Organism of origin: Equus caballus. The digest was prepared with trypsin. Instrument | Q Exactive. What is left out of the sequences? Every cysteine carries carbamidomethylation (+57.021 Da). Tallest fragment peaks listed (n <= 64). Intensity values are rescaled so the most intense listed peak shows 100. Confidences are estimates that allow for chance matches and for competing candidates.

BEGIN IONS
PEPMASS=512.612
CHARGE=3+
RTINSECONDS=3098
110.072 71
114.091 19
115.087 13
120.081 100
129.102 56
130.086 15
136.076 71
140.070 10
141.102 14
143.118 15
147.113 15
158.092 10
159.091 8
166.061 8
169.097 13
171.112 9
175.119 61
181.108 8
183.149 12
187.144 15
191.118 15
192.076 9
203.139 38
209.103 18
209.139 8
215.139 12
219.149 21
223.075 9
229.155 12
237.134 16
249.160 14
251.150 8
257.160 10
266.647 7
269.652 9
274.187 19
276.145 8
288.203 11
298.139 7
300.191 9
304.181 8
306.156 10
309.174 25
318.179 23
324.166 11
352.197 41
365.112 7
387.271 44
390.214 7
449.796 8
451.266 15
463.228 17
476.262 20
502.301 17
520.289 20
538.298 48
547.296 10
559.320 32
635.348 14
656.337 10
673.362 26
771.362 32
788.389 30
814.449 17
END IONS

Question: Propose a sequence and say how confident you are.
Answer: TLHVSPLDNGDLVR [99%]

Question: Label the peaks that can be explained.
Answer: imm(H) (110.072), y1-NH3 (158.092), y1 (175.119), a2 (187.144), int HV-CO (209.139), b2 (215.139), int HV (237.134), int LH (251.150), y2-NH3 (257.160), b5^2+ (269.652), y2 (274.187), int HVS-H2O (306.156), b6-H2O^2+ (309.174), b6^2+ (318.179), int HVS (324.166), b3 (352.197), y3 (387.271), b4 (451.266), y4 (502.301), b5-H2O (520.289), b5 (538.298), y5 (559.320), b6 (635.348), y6-NH3 (656.337), y6 (673.362), y7-NH3 (771.362), y7 (788.389)

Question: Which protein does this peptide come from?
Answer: Tyrosine-protein phosphatase non-receptor type (PTPN6, F6U9W6), residues 396 to 409.

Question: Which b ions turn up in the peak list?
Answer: b2, b3, b4, b5 and b6.

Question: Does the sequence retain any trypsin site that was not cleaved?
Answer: No.